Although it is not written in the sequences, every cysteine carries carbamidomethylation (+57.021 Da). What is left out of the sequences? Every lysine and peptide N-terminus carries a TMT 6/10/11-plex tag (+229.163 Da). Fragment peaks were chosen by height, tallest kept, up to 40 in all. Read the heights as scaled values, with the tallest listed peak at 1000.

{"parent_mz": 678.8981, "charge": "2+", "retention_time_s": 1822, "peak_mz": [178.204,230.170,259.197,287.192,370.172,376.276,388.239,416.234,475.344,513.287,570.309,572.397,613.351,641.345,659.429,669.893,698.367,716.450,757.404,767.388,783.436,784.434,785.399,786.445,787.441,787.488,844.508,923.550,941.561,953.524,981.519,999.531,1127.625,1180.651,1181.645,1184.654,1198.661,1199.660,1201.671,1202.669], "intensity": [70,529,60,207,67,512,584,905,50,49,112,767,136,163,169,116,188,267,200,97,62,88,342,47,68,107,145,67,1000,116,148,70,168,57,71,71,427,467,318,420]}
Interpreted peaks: 376.276 y1 +K | 475.344 y2 +V | 572.397 y3 +P | 659.429 y4 +S | 716.450 y5 +G | 787.488 y6 +A | 844.508 y7 +G | 941.561 y8 +P | 287.192 b1 +G | 416.234 b2 +E | 513.287 b3 +P | 570.309 b4 +G | 641.345 b5 +A | 698.367 b6 +G | 785.399 b7 +S | 981.519 b9 +PV | 923.550 y8-H2O | 767.388 b7-H2O | 259.197 a1 | 388.239 a2 | 613.351 a5 | 757.404 a7 | 953.524 a9 | 669.893 precursor-H2O++ | 370.172 int. PGAGS | 230.170 cleaved tag
Interpretation: GEPGAGSPVK
Confidence in the match: 99%
Runners-up: none in contention
Molecular formula: C54[13C]8H103N13[15N]2O18; Theoretical neutral mass: 1355.7815 Da; Precursor error: +0.1 ppm; Share of listed intensity explained: 75%; Backbone bonds with an ion: 9 of 9; Protein's organism: Mus musculus; Residues the ladder does not order: none

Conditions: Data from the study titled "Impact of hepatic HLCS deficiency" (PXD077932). In terms of species, the sample is from Mus musculus. Sample conditions: run type: fraction series; material: liver; genotype: Hlcs floxed; time: 24 h fasted; tmt mix: eGFP-injected control and iCre-injected Hlcs liver knockout; fraction: 15. Proteins were digested with trypsin. The measurements used Orbitrap Fusion Lumos as the mass spectrometer and HCD for fragmentation.